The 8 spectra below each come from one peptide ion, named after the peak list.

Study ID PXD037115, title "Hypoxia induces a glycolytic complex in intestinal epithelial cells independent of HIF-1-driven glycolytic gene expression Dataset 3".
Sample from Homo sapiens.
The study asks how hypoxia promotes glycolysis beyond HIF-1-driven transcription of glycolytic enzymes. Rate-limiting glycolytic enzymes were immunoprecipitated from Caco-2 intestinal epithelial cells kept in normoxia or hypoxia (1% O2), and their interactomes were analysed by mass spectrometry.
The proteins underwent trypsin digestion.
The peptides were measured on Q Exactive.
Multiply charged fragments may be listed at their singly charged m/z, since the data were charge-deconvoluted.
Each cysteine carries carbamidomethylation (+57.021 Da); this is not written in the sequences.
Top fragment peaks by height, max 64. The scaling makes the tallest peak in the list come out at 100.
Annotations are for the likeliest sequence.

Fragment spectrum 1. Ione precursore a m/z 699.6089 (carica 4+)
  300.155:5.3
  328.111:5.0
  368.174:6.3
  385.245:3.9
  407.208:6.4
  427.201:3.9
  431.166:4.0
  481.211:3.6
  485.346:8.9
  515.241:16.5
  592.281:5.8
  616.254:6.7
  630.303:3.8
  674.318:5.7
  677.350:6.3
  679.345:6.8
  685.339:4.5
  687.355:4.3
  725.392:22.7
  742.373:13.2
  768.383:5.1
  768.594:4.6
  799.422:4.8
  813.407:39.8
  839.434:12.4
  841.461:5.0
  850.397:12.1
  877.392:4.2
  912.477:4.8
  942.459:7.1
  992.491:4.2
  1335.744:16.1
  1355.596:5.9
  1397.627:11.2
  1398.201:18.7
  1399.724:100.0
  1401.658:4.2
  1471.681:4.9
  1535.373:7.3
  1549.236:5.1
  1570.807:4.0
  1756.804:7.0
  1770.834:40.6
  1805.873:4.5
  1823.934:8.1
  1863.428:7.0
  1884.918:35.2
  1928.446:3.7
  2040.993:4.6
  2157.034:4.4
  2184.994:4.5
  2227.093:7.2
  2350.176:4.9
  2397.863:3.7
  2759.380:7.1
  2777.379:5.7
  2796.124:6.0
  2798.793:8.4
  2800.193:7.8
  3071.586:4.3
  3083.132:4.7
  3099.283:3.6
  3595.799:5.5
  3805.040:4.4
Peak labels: {"300.155": "LAD internal", "368.174": "b(3)", "407.208": "y(3)", "515.241": "b(4)", "685.339": "b(6)", "742.373": "b(7)", "813.407": "b(8)", "850.397": "y(13)^2", "877.392": "y(14)-17^2", "912.477": "b(9)", "942.459": "y(15)^2", "1398.201": "precursor^2", "1471.681": "y(11)", "1770.834": "y(14)"}
Ranked matches:
- HMVFLGGAVLADIMKDKDNFWMTR [0.90]
Chemical formula: C126H195N33O33S3
Explained intensity: 30%
Bond coverage: 10 of 23
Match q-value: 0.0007
Organism: Homo sapiens

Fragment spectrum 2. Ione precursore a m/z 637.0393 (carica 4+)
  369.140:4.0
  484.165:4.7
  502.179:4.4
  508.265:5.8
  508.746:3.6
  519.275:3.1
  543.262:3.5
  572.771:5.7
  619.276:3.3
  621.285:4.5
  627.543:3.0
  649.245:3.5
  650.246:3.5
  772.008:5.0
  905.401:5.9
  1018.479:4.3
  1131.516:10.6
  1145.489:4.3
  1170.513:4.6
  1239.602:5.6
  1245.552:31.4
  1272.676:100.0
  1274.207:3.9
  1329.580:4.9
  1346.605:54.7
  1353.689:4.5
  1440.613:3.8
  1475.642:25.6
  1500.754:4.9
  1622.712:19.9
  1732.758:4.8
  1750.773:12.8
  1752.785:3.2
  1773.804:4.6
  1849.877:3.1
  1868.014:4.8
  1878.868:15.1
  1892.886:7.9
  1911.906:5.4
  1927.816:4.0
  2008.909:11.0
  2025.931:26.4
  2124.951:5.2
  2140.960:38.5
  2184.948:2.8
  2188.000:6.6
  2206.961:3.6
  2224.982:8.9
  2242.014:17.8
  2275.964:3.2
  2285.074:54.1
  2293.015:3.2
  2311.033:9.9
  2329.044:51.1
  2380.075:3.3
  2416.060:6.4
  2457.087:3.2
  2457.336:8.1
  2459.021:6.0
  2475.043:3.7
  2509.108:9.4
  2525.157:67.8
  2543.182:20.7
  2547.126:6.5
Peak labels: {"502.179": "b(5)-18", "508.746": "y(7)^2", "649.245": "b(6)-18", "905.401": "b(8)-18", "1131.516": "y(8)", "1245.552": "y(9)", "1329.580": "y(10)-17", "1346.605": "y(10)", "1475.642": "y(11)", "1622.712": "y(12)", "1732.758": "y(13)-18", "1750.773": "y(13)", "1878.868": "y(14)", "2008.909": "y(15)-17", "2025.931": "y(15)", "2140.960": "y(16)", "2224.982": "y(17)-17", "2242.014": "y(17)", "2311.033": "y(18)-18", "2329.044": "y(18)", "2416.060": "y(19)"}
Ranked matches:
- ESSTDFKQFETNDQCRPYHR [0.99]
Chemical formula: C107H157N33O38S
Explained intensity: 47%
Bond coverage: 13 of 19
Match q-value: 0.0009
Organism: Homo sapiens

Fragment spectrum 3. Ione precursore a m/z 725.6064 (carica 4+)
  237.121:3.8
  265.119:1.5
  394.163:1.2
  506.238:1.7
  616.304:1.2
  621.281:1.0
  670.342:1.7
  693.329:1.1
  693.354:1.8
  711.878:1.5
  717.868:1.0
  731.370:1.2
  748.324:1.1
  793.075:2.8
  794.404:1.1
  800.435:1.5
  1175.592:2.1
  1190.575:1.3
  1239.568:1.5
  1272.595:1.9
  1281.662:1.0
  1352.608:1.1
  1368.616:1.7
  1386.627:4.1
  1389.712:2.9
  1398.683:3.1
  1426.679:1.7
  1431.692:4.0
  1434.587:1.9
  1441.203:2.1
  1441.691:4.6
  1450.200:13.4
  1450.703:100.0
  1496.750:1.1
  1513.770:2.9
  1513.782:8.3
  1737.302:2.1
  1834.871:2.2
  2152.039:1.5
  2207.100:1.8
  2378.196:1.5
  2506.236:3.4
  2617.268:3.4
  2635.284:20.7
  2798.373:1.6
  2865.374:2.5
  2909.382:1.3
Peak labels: {"237.121": "a(2)", "265.119": "b(2)", "394.163": "b(3)", "506.238": "y(4)", "793.075": "y(21)^3", "1175.592": "y(10)", "1272.595": "b(11)", "1368.616": "b(12)-18", "1386.627": "b(12)", "1450.200": "precursor^2", "1496.750": "y(13)-17", "1513.782": "y(13)", "2152.039": "b(19)", "2207.100": "y(19)", "2506.236": "y(22)", "2617.268": "y(23)-18", "2635.284": "y(23)", "2798.373": "y(24)"}
Ranked matches:
- TYEEGLKHEANNPQLKEGLQNMEAR [0.90]
Chemical formula: C122H195N37O43S
Explained intensity: 33%
Bond coverage: 10 of 24
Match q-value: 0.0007
Organism: Homo sapiens

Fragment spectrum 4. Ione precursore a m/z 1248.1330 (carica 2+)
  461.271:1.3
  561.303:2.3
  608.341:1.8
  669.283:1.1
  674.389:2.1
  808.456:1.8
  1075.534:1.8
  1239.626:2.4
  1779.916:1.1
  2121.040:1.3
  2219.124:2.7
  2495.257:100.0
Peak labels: {"461.271": "y(4)", "561.303": "b(5)", "608.341": "y(5)", "674.389": "b(6)", "808.456": "y(7)", "1075.534": "b(10)", "1239.626": "precursor-17^2", "2219.124": "y(21)", "2495.257": "precursor"}
Ranked matches:
- LYIGNLSENAAPSDLESIFKDAK [0.90]
Chemical formula: C111H175N27O38
Explained intensity: 97%
Bond coverage: 7 of 22
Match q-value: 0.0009
Organism: Homo sapiens

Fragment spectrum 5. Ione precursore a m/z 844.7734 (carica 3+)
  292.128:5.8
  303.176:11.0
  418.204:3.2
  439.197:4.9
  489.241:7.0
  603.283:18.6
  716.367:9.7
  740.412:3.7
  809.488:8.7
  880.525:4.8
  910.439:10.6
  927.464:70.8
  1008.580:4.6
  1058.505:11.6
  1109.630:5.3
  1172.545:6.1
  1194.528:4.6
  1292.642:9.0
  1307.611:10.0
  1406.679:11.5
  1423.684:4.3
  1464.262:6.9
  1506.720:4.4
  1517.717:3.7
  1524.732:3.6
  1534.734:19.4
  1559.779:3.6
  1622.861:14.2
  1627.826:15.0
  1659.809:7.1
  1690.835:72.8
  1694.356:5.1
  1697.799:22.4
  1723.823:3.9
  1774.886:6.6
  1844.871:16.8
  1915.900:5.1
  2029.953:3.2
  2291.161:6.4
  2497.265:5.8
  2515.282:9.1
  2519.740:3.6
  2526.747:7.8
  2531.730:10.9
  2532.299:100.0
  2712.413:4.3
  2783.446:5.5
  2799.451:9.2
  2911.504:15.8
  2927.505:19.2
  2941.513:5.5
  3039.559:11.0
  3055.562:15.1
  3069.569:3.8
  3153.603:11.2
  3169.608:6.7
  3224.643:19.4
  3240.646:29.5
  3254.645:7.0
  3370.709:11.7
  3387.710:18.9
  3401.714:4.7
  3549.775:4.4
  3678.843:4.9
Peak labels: {"809.488": "y(7)", "880.525": "y(8)", "1008.580": "y(9)", "1109.630": "y(10)", "1292.642": "b(12)", "1423.684": "b(13)", "1506.720": "b(14)-18", "1524.732": "b(14)", "1723.823": "b(16)", "2291.161": "y(21)", "2532.299": "precursor"}
Ranked matches:
- LQGEMAHIQVGQMTQAGLLEHLK [0.90]
Chemical formula: C109H182N32O33S2
Explained intensity: 20%
Bond coverage: 6 of 22
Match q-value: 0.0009
Organism: Homo sapiens

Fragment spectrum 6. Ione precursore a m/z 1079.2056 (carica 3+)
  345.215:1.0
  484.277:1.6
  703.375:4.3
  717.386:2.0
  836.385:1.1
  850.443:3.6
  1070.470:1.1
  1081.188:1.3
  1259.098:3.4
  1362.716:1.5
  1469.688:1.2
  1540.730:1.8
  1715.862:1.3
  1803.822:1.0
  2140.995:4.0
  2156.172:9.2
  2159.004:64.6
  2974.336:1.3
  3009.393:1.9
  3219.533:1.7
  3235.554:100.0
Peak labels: {"345.215": "y(3)", "484.277": "b(4)", "703.375": "y(6)", "717.386": "y(13)^2", "836.385": "b(14)^2", "850.443": "y(7)", "1362.716": "y(12)", "1469.688": "b(12)", "1540.730": "b(13)", "3009.393": "y(26)", "3235.554": "precursor"}
Ranked matches:
- ILQEYVEHQVDDAMMANAAQKFPFNTPK [0.90]
Chemical formula: C144H219N37O44S2
Explained intensity: 57%
Bond coverage: 10 of 27
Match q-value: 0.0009
Organism: Homo sapiens

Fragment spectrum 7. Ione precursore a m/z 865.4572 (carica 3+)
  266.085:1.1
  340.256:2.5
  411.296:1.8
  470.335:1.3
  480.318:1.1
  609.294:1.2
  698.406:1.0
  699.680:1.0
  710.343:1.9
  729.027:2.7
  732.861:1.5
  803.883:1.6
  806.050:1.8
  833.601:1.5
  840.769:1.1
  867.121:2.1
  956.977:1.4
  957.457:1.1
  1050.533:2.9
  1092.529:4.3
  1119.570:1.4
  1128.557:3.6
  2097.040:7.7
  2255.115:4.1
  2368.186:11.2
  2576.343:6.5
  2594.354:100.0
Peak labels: {"340.256": "b(3)", "411.296": "b(4)", "480.318": "b(5)-18", "609.294": "y(5)", "698.406": "b(13)^2", "710.343": "y(6)", "732.861": "y(13)^2", "956.977": "y(17)^2", "1092.529": "y(20)^2", "2097.040": "y(19)", "2255.115": "y(21)", "2368.186": "y(22)", "2594.354": "precursor"}
Ranked matches:
- ILIASPSPTHIHKETTSATSSPYR [0.90]
Chemical formula: C114H184N32O37
Explained intensity: 83%
Bond coverage: 9 of 23
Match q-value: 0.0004
Organism: Homo sapiens

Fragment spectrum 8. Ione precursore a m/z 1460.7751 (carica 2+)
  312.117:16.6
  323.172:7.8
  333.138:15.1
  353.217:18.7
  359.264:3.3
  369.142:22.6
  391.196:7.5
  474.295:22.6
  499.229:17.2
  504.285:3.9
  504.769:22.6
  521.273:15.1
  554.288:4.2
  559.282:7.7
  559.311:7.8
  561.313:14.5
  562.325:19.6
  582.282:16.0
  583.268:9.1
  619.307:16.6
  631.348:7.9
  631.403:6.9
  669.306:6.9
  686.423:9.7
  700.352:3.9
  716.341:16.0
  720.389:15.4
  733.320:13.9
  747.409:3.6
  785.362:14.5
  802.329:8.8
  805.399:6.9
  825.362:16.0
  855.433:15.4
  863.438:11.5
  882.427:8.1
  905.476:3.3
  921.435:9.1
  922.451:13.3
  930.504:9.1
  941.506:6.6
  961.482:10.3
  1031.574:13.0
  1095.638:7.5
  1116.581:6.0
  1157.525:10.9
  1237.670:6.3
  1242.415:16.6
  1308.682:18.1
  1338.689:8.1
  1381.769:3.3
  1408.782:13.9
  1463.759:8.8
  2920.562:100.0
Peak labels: {"359.264": "y(3)", "391.196": "b(4)", "474.295": "y(4)", "504.285": "b(5)", "700.352": "y(13)-17^2", "747.409": "b(7)", "961.482": "b(9)", "1308.682": "b(12)", "2920.562": "precursor"}
Ranked matches:
- GLYGIKDDVFLSVPCILGQNGISDLVK [0.90]
Chemical formula: C132H214N32O40S
Explained intensity: 25%
Bond coverage: 7 of 26
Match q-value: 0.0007
Organism: Homo sapiens